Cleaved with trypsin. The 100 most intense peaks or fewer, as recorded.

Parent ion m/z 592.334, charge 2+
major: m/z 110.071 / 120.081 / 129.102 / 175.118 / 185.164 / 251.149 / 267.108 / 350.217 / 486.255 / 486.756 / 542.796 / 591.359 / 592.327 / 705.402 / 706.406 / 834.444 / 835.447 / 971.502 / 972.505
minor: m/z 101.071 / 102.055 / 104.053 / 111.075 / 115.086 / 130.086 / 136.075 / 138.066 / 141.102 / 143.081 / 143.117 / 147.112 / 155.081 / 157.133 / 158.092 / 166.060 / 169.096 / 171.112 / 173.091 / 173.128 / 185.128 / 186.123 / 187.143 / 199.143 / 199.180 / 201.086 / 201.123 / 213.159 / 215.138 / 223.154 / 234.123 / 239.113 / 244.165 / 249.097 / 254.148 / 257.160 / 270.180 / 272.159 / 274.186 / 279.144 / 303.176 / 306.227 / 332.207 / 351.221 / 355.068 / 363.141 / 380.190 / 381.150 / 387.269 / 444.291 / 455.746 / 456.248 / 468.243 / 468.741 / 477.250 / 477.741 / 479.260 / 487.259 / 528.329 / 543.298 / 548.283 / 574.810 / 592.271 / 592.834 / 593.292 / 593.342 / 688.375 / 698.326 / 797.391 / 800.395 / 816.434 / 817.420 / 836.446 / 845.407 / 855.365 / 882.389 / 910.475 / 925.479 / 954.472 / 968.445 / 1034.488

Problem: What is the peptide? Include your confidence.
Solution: VLHENFGIVR (confidence 99%)

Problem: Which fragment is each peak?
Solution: y1 +R = 175.118 | y2 +V = 274.186 | y3 +I = 387.269 | y4 +G = 444.291 | y6 +NF = 705.402 | y7 +E = 834.444 | y8 +H = 971.502 | y8²⁺ = 486.255 | y9²⁺ +L = 542.796 | b2 +VL = 213.159 | b3 +H = 350.217 | b4 +E = 479.260 | b7 +NFG = 797.391 | b8 +I = 910.475 | y1-NH3 = 158.092 | y2-NH3 = 257.160 | y6-NH3 = 688.375 | y7-H2O = 816.434 | y7-NH3 = 817.420 | y8-NH3 = 954.472 | y8-H2O²⁺ = 477.250 | y8-NH3²⁺ = 477.741 | b3-H2O = 332.207 | a2 = 185.164 | parent²⁺ = 592.327 | int. GI-CO = 143.117 | int. GI = 171.112 | int. LH-CO = 223.154 | int. HE-CO = 239.113 | int. HE-H2O = 249.097 | int. LH = 251.149 | int. HE = 267.108 | int. GIV = 270.180 | int. HEN-H2O = 363.141 | int. LHE = 380.190 | int. HEN = 381.150 | Imm-E = 102.055 | Imm-H = 110.071 | Imm-F = 120.081 | Imm-H M+1 = 111.075 | b3 M+1 = 351.221 | y8²⁺ M+1 = 486.756 | y8²⁺ M+2 = 487.259 | y9²⁺ M+1 = 543.298 | parent²⁺ M+1 = 592.834 | y6 M+1 = 706.406 | y7 M+1 = 835.447 | y7 M+2 = 836.446 | y8 M+1 = 972.505